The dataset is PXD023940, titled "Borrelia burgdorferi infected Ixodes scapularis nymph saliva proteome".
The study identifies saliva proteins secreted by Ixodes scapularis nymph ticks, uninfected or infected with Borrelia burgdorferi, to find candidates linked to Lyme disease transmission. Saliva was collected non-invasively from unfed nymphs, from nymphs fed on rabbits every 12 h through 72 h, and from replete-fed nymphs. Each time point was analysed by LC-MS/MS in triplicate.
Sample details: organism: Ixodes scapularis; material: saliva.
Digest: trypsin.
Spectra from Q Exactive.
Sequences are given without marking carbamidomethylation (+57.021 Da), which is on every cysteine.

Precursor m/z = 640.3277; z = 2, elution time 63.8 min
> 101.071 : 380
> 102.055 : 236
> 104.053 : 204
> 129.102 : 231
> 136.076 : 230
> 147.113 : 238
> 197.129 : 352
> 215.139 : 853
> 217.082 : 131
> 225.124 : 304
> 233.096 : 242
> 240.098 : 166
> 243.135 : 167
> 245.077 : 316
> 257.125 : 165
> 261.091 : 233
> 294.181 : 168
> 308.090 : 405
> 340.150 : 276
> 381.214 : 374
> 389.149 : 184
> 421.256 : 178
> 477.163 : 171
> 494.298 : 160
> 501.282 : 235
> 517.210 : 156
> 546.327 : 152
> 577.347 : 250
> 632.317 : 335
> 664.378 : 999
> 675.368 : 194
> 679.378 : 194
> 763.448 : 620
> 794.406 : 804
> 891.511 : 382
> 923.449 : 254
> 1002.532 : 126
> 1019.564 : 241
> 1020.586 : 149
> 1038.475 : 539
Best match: MEQQVSGVVFR, confident, 99%
Mods: none
Chemical formula: C55H90N16O17S
Theoretical neutral mass: 1278.6391 Da
Intensity explained: 39%
Species: Ixodes scapularis
Order taken from the database: M1-E2, G7-V8, V9-R11
Fragment annotation:
> 101.071 : 380 Imm-Q
> 102.055 : 236 Imm-E
> 104.053 : 204 Imm-M
> 129.102 : 231 ?
> 136.076 : 230 ?
> 147.113 : 238 ?
> 197.129 : 352 ?
> 215.139 : 853 ?
> 217.082 : 131 ?
> 225.124 : 304 ?
> 233.096 : 242 a2
> 240.098 : 166 ?
> 243.135 : 167 ?
> 245.077 : 316 ?
> 257.125 : 165 ?
> 261.091 : 233 b2
> 294.181 : 168 ?
> 308.090 : 405 ?
> 340.150 : 276 ?
> 381.214 : 374 ?
> 389.149 : 184 b3
> 421.256 : 178 y3
> 477.163 : 171 ?
> 494.298 : 160 ?
> 501.282 : 235 y9-H2O++
> 517.210 : 156 b4
> 546.327 : 152 ?
> 577.347 : 250 y5
> 632.317 : 335 ?
> 664.378 : 999 y6
> 675.368 : 194 ?
> 679.378 : 194 ?
> 763.448 : 620 y7
> 794.406 : 804 ?
> 891.511 : 382 y8
> 923.449 : 254 ?
> 1002.532 : 126 y9-NH3
> 1019.564 : 241 y9
> 1020.586 : 149 ?
> 1038.475 : 539 ?